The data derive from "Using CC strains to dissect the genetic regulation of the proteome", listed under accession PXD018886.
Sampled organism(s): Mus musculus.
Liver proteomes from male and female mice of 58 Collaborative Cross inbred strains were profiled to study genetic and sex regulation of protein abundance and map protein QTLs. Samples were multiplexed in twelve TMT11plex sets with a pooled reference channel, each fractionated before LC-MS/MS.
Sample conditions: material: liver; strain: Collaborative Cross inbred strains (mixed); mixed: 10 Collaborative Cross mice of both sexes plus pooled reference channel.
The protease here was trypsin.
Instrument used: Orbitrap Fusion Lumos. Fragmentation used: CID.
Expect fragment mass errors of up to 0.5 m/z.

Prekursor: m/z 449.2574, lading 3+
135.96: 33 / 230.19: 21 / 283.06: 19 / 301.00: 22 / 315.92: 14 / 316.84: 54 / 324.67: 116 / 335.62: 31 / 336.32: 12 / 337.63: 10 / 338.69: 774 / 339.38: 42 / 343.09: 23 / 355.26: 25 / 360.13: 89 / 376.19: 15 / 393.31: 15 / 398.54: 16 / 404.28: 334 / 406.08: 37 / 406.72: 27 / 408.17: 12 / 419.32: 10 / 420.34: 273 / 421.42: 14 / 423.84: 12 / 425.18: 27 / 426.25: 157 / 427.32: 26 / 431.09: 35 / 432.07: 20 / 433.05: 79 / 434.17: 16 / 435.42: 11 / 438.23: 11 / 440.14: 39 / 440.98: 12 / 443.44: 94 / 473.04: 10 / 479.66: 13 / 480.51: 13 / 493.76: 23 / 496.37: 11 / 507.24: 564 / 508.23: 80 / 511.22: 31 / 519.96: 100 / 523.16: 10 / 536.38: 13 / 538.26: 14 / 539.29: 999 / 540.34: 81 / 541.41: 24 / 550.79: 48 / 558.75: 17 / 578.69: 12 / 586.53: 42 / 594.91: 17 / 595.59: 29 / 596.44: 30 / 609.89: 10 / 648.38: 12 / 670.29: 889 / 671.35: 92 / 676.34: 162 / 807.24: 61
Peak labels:
ion	m/z
y3	360.13
y4	507.24
y5	670.29
y5(2+)	335.62
y6	807.24
y6(2+)	404.28
b2	426.25
b3	539.29
b4	676.34
b4(2+)	338.69
b5(2+)	420.34
b6(2+)	493.76
b7(2+)	550.79
y3-NH3	343.09
a3	511.22
precursor-H2O(3+)	443.44
imm Y	135.96
b2 iso1	427.32
y4 iso1	508.23
b3 iso1	540.34
y5 iso1	671.35
Peptide candidates: {"[TMT6plex]-PVLHYFNAR": 0.99}
Mass error: -0.1 ppm
Backbone bonds with an ion: 6 of 8
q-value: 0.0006
Precursor neutral mass: 1344.750 Da
Stretches of unproven order: P1-V2, A8-R9